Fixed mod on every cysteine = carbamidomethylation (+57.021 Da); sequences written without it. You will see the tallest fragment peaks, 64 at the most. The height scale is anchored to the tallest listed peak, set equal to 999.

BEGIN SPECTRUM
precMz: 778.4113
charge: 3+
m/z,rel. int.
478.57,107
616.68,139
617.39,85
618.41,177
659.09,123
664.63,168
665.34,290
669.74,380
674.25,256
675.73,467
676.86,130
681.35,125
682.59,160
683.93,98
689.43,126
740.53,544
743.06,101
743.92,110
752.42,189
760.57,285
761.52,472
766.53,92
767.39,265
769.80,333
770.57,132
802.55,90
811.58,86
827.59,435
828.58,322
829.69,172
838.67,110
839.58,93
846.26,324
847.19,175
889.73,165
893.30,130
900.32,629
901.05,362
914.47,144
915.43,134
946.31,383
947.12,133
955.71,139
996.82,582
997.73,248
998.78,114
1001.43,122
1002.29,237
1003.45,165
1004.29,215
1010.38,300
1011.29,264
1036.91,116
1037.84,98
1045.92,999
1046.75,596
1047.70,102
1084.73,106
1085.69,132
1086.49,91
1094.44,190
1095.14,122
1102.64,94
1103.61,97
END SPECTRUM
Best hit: DKAQNTTTLEFEKPLLELDK, high
PTMs: none | Formula: C103H169N25O36 | Theoretical neutral mass: 2332.2162 Da | Precursor mass error: -1.8 ppm | Share of listed intensity explained: 19% | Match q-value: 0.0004 | Source protein: acetyl-CoA carboxytransferase (CHLRE_12g519100v5, A8J646) | Position in protein: 65-84
Annotated peaks:
617.39 y5
802.55 b14++
827.59 y7
838.67 y14++
946.31 y16++
955.71 y8
1010.38 y17++
1045.92 y18++
1084.73 y9
1102.64 b10

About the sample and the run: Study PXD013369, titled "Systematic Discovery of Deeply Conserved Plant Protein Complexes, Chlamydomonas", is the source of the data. Species sampled: Chlamydomonas reinhardtii. Conditions of this sample: run type: fraction series; strain: UTEX 2337 (cell wall-less); material: whole cells; extract: nuclear extract (CelLytic PN kit); method: size exclusion fractionation (BioSep-SEC-s4000), Orbitrap Fusion; fraction: 27. Protein digestion was performed with trypsin. MS2 resolution: low (0.5 m/z tolerance).